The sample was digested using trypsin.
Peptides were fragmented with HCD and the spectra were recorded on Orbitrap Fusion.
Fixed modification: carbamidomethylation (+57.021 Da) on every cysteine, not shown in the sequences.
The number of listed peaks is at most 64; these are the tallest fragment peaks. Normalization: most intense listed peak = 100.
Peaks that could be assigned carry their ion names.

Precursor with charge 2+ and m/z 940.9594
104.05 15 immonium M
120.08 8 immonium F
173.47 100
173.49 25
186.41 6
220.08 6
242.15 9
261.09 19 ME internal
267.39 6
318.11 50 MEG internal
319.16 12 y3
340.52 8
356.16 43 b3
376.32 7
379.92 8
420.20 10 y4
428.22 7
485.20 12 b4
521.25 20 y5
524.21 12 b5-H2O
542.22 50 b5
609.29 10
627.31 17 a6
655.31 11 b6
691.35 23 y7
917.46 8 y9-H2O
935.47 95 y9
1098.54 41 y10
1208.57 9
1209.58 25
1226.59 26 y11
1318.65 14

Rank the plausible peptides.
(-17.03)-QLMEGIQYPFGLTTDGK
Probability: 0.99

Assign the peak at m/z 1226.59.
m/z: 1226.59 | Ion: y11 | Description: the last 11 residues (QYPFGLTTDGK), charge 1+

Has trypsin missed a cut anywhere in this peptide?
Count: 0.

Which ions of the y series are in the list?
y3, y4, y5, y7, y9, y10 and y11.